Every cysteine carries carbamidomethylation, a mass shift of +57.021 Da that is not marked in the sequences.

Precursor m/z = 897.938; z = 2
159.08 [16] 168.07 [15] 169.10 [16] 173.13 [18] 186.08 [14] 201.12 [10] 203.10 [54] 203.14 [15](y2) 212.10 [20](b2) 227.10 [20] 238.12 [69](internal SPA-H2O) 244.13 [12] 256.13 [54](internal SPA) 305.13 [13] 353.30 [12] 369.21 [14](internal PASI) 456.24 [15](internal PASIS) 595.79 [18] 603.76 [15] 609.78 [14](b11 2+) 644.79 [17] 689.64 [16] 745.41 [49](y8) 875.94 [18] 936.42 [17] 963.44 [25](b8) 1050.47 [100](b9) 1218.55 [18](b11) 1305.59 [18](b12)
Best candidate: NPSKNVCYSPASISSAL (0.90)
Modifications: only the fixed ones | Monoisotopic mass: 1793.8618 Da | Cleavages seen: 6 of 16 | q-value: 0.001 | Protein match: Leukocyte elastase inhibitor (Serpinb9, O08797) | Protein positions: 23-39 | Species: Mus musculus | Neutral mass: 1793.861 Da

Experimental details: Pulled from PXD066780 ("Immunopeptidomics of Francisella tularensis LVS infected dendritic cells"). These are peptides measured without any protease digest. Note that the instrument was Q Exactive.